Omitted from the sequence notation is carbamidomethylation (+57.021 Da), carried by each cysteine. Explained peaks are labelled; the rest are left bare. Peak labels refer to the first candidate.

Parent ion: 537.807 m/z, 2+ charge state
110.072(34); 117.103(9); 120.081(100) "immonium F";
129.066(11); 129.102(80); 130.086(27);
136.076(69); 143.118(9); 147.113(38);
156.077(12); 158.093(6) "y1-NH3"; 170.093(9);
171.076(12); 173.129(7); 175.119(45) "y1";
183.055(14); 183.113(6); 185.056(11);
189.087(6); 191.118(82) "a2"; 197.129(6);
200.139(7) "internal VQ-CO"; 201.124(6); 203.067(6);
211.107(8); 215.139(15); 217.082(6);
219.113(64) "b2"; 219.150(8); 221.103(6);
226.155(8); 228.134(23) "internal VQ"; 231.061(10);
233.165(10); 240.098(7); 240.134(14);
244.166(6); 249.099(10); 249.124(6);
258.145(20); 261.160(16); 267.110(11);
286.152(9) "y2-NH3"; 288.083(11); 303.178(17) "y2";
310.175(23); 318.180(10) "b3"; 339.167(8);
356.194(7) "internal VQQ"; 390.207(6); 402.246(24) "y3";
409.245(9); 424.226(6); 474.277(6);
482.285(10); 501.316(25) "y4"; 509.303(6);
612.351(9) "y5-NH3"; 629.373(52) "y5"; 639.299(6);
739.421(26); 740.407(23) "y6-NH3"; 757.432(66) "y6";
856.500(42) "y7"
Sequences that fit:
#1 AFVQQVVQR - almost certain, 99%
Chemical formula: C48H79N15O13
Monoisotopic mass: 1073.5982 Da
Intensity explained: 49%
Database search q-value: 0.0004

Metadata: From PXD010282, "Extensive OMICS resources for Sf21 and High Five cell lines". The study's record names Spodoptera frugiperda and Trichoplusia ni. Proteins were digested with trypsin. Fragment peaks have been charge-reduced to 1+ wherever their charge could be determined.